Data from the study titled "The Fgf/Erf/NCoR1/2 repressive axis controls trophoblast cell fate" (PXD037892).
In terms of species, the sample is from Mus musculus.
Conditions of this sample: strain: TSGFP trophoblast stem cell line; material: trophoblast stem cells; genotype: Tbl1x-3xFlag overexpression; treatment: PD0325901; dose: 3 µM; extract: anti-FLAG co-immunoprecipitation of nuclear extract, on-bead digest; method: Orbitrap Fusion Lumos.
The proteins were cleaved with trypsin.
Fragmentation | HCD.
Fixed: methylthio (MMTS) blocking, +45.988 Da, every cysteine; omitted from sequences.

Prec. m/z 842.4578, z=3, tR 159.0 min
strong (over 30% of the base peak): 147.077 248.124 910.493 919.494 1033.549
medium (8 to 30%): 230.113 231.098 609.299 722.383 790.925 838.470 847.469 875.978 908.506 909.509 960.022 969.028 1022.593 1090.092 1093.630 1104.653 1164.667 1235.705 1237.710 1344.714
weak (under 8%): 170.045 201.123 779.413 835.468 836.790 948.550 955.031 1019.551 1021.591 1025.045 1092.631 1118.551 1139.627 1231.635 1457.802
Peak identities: y1 147.08 | internal-VT 201.12 | b2 230.11 | y2-NH3 231.10 | y2 248.12 | b5 609.30 | b6 722.38 | b13^2+ 790.93 | b7 835.47 | parent-NH3^3+ 836.79 | b14-H2O^2+ 838.47 | b14^2+ 847.47 | b15^2+ 875.98 | b16-H2O^2+ 910.49 | b16^2+ 919.49 | b8 948.55 | b17-H2O^2+ 960.02 | b17^2+ 969.03 | b18-NH3^2+ 1025.05 | b18^2+ 1033.55 | b19^2+ 1090.09 | b9 1104.65 | b20^2+ 1139.63
Candidates:
#1 TQLEHILLRPDTYIGSVELVTQ | 0.99
Chemical formula: C113H185N29O36 | Calculated mass: 2524.3537 Da | Matched intensity: 79% | Bonds covered: 15 of 21 | Species: Mus musculus | Peptide ends: one end was not made by the enzyme | Residues whose order the peaks leave open: T1-Q2, L3-H5, P10-Y13